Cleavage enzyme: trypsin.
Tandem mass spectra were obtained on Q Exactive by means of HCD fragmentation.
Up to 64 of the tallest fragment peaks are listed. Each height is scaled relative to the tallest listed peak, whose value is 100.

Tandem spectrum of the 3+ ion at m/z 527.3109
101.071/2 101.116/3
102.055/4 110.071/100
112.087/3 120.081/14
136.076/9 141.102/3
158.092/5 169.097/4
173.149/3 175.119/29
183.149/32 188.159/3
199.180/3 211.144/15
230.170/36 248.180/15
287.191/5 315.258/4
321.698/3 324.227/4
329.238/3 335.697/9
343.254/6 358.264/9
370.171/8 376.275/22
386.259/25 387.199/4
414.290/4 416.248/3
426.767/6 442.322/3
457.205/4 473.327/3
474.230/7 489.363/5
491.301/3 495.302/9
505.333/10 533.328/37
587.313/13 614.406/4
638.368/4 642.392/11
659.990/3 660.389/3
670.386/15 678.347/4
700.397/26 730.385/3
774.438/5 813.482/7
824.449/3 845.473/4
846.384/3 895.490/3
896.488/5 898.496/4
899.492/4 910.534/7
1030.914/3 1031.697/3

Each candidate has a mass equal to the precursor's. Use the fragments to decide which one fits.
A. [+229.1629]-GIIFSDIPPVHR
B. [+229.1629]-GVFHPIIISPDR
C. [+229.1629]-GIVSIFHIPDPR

Which one? B, [+229.1629]-GVFHPIIISPDR.

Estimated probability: 0.99
Identified fragments: Imm-H (110.07), b3 (533.33), intact tag (230.17), internal-PI-CO (183.15), y1 (175.12), y6 (700.40), b2 (386.26), internal-PI (211.14), b4 (670.39), Imm-F (120.08), y5 (587.31), a4 (642.39), a3 (505.33), b4++ (335.70), a2 (358.26), y3-NH3 (370.17), y4 (474.23), y8 (910.53), y7 (813.48), b1 (287.19), y1-NH3 (158.09), y4-NH3 (457.21), y11-H2O++ (638.37), internal-PII (324.23), y3 (387.20), Imm-R-NH3 (112.09)